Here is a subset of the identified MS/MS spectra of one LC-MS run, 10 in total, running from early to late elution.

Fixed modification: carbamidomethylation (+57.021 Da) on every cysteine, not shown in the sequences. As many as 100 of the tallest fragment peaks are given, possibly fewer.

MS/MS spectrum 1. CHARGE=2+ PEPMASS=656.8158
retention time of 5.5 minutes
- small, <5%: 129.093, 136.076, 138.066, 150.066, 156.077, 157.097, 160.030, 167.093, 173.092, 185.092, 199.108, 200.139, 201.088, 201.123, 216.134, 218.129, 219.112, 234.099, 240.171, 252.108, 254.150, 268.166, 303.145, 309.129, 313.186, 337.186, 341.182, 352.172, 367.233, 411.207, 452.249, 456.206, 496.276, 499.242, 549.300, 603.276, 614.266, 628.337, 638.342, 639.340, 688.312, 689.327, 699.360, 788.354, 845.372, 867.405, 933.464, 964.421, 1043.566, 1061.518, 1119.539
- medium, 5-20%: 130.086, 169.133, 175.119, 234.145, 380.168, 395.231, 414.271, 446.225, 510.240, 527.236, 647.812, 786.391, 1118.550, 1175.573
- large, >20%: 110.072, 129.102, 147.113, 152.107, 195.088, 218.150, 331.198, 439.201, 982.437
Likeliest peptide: HGGGAFSGK[Crotonyl]DPSK (99%)
Calculated mass: 1311.6208 Da | Precursor error: -2.8 ppm | Share of listed intensity explained: 50% | Protein match: S-adenosylmethionine synthase (metK, P0A819) | Organism: Escherichia coli | Order taken from the database: G8-K9
Assignments:
y1 147.113
y2 234.145
y3 331.198
y4 446.225
y6 699.360
y7 786.391
y8 933.464
y10 1061.518
y11 1118.550
y12 1175.573
b2 195.088
b3 252.108
b4 309.129
b5 380.168
b6 527.236
b7 614.266
b9 867.405
b10 982.437
y1-H2O 129.102
y1-NH3 130.086
y2-H2O 216.134
y3-H2O 313.186
y6-H2O++ 341.182
b3-H2O 234.099
b10-H2O 964.421
a2 167.093
a5 352.172
a6 499.242
prec-H2O++ 647.812
internal PS-CO 157.097
internal PS 185.092
internal AF 219.112
internal GK[Crotonyl] 254.150
internal SGK[Crotonyl]D 456.206
immonium H 110.072

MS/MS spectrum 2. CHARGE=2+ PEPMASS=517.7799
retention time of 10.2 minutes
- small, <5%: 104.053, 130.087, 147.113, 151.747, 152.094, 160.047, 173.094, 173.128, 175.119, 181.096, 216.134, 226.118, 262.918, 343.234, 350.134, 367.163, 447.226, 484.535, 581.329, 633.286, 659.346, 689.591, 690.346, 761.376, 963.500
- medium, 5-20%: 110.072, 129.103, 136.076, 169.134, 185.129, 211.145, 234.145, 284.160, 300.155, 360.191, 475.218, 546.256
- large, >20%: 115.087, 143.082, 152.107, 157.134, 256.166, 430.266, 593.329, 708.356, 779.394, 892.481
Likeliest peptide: AAIADYK[Crotonyl]SK (99%)
Calculated mass: 1033.5444 Da | Precursor error: +0.8 ppm | Share of listed intensity explained: 77% | Protein match: Iron-sulfur cluster assembly scaffold protein IscU (iscU, P0ACD6) | Organism: Escherichia coli | Order taken from the database: none
Assignments:
y1 147.113
y2 234.145
y3 430.266
y4 593.329
y5 708.356
y6 779.394
y7 892.481
b2 143.082
b3 256.166
y1-H2O 129.103
y1-NH3 130.087
y2-H2O 216.134
y5-H2O 690.346
y6-H2O 761.376
a2 115.087
internal AI-CO 157.134
internal AI 185.129
internal K[Crotonyl]S 284.160
internal IAD 300.155
internal ADY 350.134
internal YK[Crotonyl] 360.191
internal YK[Crotonyl]S 447.226
internal DYK[Crotonyl] 475.218
internal ADYK[Crotonyl] 546.256
immonium Y 136.076

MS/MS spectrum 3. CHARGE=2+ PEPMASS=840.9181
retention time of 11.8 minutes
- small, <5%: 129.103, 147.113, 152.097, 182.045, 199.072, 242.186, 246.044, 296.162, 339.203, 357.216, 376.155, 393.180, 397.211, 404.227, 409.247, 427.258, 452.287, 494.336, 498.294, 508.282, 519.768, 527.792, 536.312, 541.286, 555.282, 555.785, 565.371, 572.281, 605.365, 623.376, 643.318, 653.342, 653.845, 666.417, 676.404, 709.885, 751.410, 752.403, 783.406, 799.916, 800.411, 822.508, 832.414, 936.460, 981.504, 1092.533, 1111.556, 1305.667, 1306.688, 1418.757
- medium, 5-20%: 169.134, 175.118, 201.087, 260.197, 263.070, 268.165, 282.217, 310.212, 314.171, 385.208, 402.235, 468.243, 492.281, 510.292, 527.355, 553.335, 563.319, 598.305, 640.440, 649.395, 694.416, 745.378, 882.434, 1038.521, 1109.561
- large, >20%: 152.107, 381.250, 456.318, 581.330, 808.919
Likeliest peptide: DM[Oxidation]LK[Crotonyl]AGVHFGHQTR (99%)
Calculated mass: 1679.8202 Da | Precursor error: +0.9 ppm | Share of listed intensity explained: 30% | Protein match: Small ribosomal subunit protein uS2 (rpsB, P0A7V2) | Organism: Escherichia coli | Order taken from the database: Q12-T13
Assignments:
y1 175.118
y3 404.227
y4 541.286
y5 598.305
y6 745.378
y7 882.434
y8 981.504
y9 1038.521
y9++ 519.768
y10 1109.561
y10++ 555.282
y11 1305.667
y11++ 653.342
y12 1418.757
y12++ 709.885
y13++ 783.406
b2 263.070
b3 376.155
b4 572.281
b5 643.318
b8 936.460
y10-NH3 1092.533
y13-CH4SO++ 751.410
b2-CH4SO 199.072
prec-CH4SO++ 808.919
prec-NH3++ 832.414
internal LK[Crotonyl]A 381.250
y11++ iso1 653.845

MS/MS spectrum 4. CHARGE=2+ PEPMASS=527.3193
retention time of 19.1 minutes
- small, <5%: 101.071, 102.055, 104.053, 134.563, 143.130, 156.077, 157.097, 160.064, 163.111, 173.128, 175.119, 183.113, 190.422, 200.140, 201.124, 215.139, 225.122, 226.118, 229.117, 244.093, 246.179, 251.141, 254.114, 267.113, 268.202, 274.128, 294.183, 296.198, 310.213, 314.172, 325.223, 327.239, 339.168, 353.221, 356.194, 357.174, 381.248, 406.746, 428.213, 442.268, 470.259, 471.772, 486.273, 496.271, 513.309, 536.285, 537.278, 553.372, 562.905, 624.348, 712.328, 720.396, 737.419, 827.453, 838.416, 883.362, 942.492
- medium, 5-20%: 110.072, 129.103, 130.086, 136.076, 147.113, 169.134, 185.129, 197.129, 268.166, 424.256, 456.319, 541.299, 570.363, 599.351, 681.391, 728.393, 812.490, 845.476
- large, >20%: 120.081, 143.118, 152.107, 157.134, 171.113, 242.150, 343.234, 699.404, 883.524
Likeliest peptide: AVAIENLK[Crotonyl]K (99%)
Calculated mass: 1052.6230 Da | Precursor error: +1.0 ppm | Share of listed intensity explained: 63% | Protein match: ATP-dependent 6-phosphofructokinase isozyme 1 (pfkA, P0A797) | Organism: Escherichia coli | Order taken from the database: A1-V2
Assignments:
y1 147.113
y2 343.234
y3 456.319
y4 570.363
y5 699.404
y6 812.490
y6++ 406.746
y7 883.524
y7++ 442.268
b2 171.113
b3 242.150
y1-H2O 129.103
y1-NH3 130.086
y2-H2O 325.223
y5-H2O 681.391
a2 143.118
internal AI-CO 157.134
internal AI 185.129
internal EN 244.093
internal LK[Crotonyl] 310.213
internal AIE 314.172
internal IEN-H2O 339.168
internal IEN 357.174
internal NLK[Crotonyl] 424.256
internal AIEN 428.213
internal IENL 470.259
immonium E 102.055

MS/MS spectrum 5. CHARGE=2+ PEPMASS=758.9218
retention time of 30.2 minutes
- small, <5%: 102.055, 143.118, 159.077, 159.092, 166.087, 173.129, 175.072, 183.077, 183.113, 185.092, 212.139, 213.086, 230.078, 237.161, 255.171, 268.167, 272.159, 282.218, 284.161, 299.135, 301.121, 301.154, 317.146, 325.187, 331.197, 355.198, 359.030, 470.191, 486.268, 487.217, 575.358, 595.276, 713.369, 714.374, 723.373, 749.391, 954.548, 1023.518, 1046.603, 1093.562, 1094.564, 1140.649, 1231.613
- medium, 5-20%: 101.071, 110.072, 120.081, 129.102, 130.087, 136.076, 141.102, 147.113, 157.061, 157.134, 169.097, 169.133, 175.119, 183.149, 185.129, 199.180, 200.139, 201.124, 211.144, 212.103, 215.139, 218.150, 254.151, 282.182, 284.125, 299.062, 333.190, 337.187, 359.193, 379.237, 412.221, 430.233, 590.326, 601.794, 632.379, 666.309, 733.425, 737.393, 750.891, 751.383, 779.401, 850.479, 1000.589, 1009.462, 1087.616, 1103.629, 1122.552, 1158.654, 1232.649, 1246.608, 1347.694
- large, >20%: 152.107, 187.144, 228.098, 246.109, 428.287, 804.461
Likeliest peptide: SSALASK[Crotonyl]ATGFPIAK (99%)
Calculated mass: 1515.8297 Da | Precursor error: -0.4 ppm | Share of listed intensity explained: 39% | Protein match: Carbamoyl phosphate synthase large chain (carB, P63737) | Organism: Escherichia coli | Order taken from the database: P12-I13
Assignments:
y1 147.113
y2 218.150
y4 428.287
y5 575.358
y6 632.379
y7 733.425
y8 804.461
y9 1000.589
y10 1087.616
y11 1158.654
b2 175.072
b3 246.109
b4 359.193
b5 430.233
y1-H2O 129.102
y1-NH3 130.087
y2-H2O 200.139
y2-NH3 201.124
y11-H2O 1140.649
b2-H2O 157.061
b3-H2O 228.098
b5-H2O 412.221
a4 331.197
internal SAL-H2O 254.151
internal SAL 272.159
internal PIA 282.182
internal ASK[Crotonyl]-H2O 337.187
internal ASK[Crotonyl] 355.198
immonium F 120.081

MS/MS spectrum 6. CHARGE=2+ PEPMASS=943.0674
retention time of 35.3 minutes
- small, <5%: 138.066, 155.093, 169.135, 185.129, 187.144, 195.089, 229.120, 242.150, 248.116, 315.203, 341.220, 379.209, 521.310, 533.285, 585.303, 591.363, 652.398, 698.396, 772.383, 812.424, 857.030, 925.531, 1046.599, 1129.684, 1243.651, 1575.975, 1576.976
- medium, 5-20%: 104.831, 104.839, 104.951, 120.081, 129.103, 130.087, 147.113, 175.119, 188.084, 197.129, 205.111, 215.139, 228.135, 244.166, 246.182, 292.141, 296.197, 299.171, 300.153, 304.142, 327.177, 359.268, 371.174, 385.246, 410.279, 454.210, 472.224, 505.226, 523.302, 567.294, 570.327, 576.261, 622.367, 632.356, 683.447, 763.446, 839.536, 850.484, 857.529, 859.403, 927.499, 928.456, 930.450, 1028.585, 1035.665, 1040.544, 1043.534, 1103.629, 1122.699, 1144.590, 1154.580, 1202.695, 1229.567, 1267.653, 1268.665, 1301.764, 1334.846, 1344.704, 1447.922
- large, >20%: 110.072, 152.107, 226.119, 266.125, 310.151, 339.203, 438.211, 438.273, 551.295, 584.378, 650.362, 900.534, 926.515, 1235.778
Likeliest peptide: TAHQLVLSK[Crotonyl]GVVPQLVK (99%)
Calculated mass: 1884.1197 Da | Precursor error: +0.3 ppm | Share of listed intensity explained: 57% | Protein match: Pyruvate kinase I (pykF, P0AD62) | Organism: Escherichia coli | Order taken from the database: T1-A2, P13-Q14
Assignments:
y1 147.113
y2 246.182
y3 359.268
y5 584.378
y6 683.447
y8 839.536
y9 1035.665
y10 1122.699
y11 1235.778
y12 1334.846
y13 1447.922
y14 1575.975
y15++ 857.030
b3 310.151
b4 438.211
b5 551.295
b6 650.362
b7 763.446
b8 850.484
b9 1046.599
b10 1103.629
b11 1202.695
b12 1301.764
y1-H2O 129.103
y1-NH3 130.087
b3-H2O 292.141
b5-H2O 533.285
b6-H2O 632.356
b9-H2O 1028.585
a5 523.302
a6 622.367
internal VP-CO 169.135
internal VP 197.129
internal PQ 226.119
internal QL 242.150
internal HQ 266.125
internal VVP 296.197
internal PQL 339.203
internal QLV 341.220
internal HQL 379.209
internal VPQL 438.273
immonium H 110.072
y15++ iso1 857.529
y14 iso1 1576.976

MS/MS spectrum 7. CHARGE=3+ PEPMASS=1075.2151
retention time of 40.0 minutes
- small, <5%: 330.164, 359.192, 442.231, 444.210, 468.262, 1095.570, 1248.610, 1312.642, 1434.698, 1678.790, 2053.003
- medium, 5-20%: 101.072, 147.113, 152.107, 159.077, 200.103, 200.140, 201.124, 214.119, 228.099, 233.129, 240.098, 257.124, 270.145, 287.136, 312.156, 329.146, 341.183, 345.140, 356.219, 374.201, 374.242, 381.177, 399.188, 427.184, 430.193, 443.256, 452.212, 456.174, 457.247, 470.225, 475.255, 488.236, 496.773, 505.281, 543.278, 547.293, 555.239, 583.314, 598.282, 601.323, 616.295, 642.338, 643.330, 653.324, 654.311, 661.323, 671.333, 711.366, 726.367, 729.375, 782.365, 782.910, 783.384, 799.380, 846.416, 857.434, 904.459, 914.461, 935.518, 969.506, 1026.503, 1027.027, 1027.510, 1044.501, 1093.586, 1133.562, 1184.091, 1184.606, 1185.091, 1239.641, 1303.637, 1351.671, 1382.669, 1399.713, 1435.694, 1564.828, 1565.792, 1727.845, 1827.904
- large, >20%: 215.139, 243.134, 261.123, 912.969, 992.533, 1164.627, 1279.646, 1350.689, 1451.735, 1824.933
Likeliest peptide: IELSSAQQTDVNLPYITADATGPK[Crotonyl]HMNIK (99%)
Calculated mass: 3222.6231 Da | Precursor error: +0.1 ppm | Share of listed intensity explained: 71% | Protein match: Chaperone protein DnaK (dnaK, P0A6Z0) | Organism: Escherichia coli | Order taken from the database: I1-E2, S5-A6, D10-N12, P23-K24, N27-I28
Assignments:
y1 147.113
y3 374.242
y4 505.281
y5 642.338
y7 935.518
y7++ 468.262
y8 992.533
y8++ 496.773
y9 1093.586
y9++ 547.293
y10 1164.627
y11 1279.646
y12 1350.689
y13 1451.735
y13++ 726.367
y14 1564.828
y14++ 782.910
y15 1727.845
y16 1824.933
y16++ 912.969
y17++ 969.506
y20++ 1133.562
y21++ 1184.091
y26++ 1434.698
b2 243.134
b3 356.219
b4 443.256
b6 601.323
b7 729.375
b8 857.434
b13 1399.713
y16-NH3++ 904.459
y22-NH3++ 1239.641
y23-NH3++ 1303.637
b6-H2O 583.314
b7-H2O 711.366
b13-NH3 1382.669
b25-NH3++ 1351.671
a2 215.139
internal SA 159.077
internal AQ 200.103
internal LS 201.124
internal VN 214.119
internal PY-CO 233.129
internal QQ 257.124
internal PY 261.123
internal SAQ 287.136
internal ELS-H2O 312.156
internal DVN 329.146
internal ELS 330.164
internal QTD 345.140
internal LSSA 359.192
internal TDVN 430.193
internal DVNL 442.231
internal QTDV 444.210
internal PYIT 475.255
internal PYITAD 661.323
immonium Q 101.072

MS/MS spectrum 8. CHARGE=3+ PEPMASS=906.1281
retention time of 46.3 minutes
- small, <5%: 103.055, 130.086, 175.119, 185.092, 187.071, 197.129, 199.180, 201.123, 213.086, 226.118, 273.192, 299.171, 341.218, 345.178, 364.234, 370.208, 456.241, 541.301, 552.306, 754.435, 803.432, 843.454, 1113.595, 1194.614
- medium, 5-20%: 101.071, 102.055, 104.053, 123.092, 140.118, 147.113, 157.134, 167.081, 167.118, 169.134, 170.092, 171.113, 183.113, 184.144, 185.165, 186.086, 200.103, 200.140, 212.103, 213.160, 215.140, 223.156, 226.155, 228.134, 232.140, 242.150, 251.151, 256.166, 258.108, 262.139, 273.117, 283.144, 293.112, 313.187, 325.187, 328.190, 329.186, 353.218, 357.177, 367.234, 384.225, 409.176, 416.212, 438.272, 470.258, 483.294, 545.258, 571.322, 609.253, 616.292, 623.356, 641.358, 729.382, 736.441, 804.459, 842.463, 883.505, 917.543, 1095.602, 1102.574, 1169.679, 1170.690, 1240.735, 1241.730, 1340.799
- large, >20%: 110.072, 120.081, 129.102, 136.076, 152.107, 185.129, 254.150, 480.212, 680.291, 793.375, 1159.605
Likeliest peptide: AIAQVGTISANSDETVGK[Crotonyl]LIAEAM[Oxidation]DK (99%)
Calculated mass: 2715.3637 Da | Precursor error: -0.4 ppm | Share of listed intensity explained: 41% | Protein match: Chaperonin GroEL (groEL, P0A6F7) | Organism: Escherichia coli | Order taken from the database: A1-I2, G6-T7, I8-S12, D13-V16, K18-L19
Assignments:
y1 147.113
y2 262.139
y3 409.176
y4 480.212
y5 609.253
y6 680.291
y7 793.375
y9 1102.574
y10 1159.605
b2 185.129
b3 256.166
b4 384.225
b5 483.294
b7 641.358
b12 1113.595
y1-H2O 129.102
y1-NH3 130.086
y3-CH4SO 345.178
y4-CH4SO 416.212
y5-CH4SO 545.258
y6-CH4SO 616.292
y7-CH4SO 729.382
y8-CH4SO 842.463
y10-CH4SO 1095.602
b2-H2O 167.118
b7-H2O 623.356
b8-H2O 736.441
a2 157.134
internal SAN 273.117
internal AQV 299.171
internal IAQ 313.187
internal VGK[Crotonyl] 353.218
internal GK[Crotonyl]L 367.234
immonium Q 101.071
immonium E 102.055
immonium M 104.053

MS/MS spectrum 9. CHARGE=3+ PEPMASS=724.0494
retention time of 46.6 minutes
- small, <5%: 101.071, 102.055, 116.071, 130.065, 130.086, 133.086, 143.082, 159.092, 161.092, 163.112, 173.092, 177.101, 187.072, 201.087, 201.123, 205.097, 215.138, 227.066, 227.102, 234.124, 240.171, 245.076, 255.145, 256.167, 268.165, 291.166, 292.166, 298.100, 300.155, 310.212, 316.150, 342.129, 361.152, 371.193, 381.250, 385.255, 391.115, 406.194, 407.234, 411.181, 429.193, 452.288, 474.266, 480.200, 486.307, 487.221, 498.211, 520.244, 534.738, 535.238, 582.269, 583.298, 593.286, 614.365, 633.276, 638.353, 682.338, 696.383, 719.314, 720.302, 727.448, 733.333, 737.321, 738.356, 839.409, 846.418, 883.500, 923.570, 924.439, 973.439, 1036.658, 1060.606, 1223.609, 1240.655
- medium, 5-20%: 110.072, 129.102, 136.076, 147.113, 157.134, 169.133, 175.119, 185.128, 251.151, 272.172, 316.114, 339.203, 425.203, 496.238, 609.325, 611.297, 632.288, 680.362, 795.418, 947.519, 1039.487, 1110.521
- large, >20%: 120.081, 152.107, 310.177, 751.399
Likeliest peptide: IHCSILAEDAIK[Crotonyl]AAIADYK (90%)
Calculated mass: 2169.1140 Da | Precursor error: +5.7 ppm | Share of listed intensity explained: 42% | Protein match: Iron-sulfur cluster assembly scaffold protein IscU (iscU, P0ACD6) | Organism: Escherichia coli | Order taken from the database: I1-H2, L6-A7, E8-D9
Assignments:
y1 147.113
y2 310.177
y3 425.203
y4 496.238
y5 609.325
y6 680.362
y7 751.399
y8 947.519
y8++ 474.266
y9 1060.606
b2 251.151
b3 411.181
b4 498.211
b5 611.297
b7 795.418
b9 1039.487
b9++ 520.244
b10 1110.521
b11 1223.609
y1-H2O 129.102
y1-NH3 130.086
y2-H2O 292.166
b4-H2O 480.200
b5-H2O 593.286
internal AAI 256.167
internal DAI 300.155
internal AED 316.114
internal K[Crotonyl]AA 339.203
internal CSI 361.152
internal AIAD 371.193
internal AIK[Crotonyl] 381.250
internal AIK[Crotonyl]A 452.288
immonium E 102.055
immonium H 110.072
immonium Y 136.076

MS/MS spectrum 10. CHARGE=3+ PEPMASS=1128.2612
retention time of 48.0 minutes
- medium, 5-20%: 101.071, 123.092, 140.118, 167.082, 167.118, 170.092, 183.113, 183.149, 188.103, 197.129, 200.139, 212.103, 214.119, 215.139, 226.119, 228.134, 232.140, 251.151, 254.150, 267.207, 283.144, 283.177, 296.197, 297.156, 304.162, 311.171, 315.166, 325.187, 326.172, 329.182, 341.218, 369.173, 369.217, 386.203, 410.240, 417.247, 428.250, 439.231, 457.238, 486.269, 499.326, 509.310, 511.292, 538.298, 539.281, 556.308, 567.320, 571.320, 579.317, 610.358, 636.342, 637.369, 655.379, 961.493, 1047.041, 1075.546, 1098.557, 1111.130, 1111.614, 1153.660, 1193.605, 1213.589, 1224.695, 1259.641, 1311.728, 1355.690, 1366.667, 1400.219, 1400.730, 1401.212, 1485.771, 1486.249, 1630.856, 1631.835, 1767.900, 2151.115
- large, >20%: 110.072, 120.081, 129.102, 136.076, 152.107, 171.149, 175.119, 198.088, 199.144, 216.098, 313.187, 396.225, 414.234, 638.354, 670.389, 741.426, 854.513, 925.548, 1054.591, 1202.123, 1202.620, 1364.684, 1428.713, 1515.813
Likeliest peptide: VVNTLGAPIDGK[Crotonyl]GPLDHDGFSAVEAIAPGVIER (99%)
Calculated mass: 3381.7569 Da | Precursor error: +1.4 ppm | Share of listed intensity explained: 65% | Protein match: ATP synthase subunit alpha (atpA, P0ABB2) | Organism: Escherichia coli | Order taken from the database: L5-G6, P8-I9, G11-K12, P14-D16, G19-F20, P28-V30
Assignments:
y1 175.119
y2 304.162
y3 417.247
y6 670.389
y7 741.426
y8 854.513
y9 925.548
y10 1054.591
y11 1153.660
y12 1224.695
y13 1311.728
y15 1515.813
y16 1630.856
y17 1767.900
y20++ 1047.041
y21++ 1075.546
y23++ 1202.123
y24++ 1259.641
y27++ 1400.219
b2 199.144
b3 313.187
b4 414.234
b7 655.379
y5-NH3 556.308
y23-NH3++ 1193.605
y26-H2O++ 1355.690
b4-H2O 396.225
b5-H2O 509.310
b6-NH3 567.320
b7-H2O 637.369
b7-NH3 638.354
a2 171.149
internal NT-CO 188.103
internal TL-H2O 197.129
internal NT-H2O 198.088
internal VN 214.119
internal TL 215.139
internal NT 216.098
internal GAP 226.119
internal GK[Crotonyl] 254.150
internal VNT-H2O 297.156
internal GK[Crotonyl]G 311.171
internal VNT 315.166
internal APGV 325.187
internal PID 326.172
internal NTL 329.182
internal NTLG 386.203
internal VNTL 428.250
internal PIDGK[Crotonyl] 579.317
immonium H 110.072
immonium F 120.081
y23++ iso1 1202.620
y27++ iso1 1400.730

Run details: The analysed material came from Escherichia coli. Sample conditions: material: whole-cell protein; genotype: wild type; extract: crotonyl-lysine peptide enrichment. Peptides were generated by digestion with trypsin. Tandem mass spectra were obtained on Q Exactive by means of HCD fragmentation.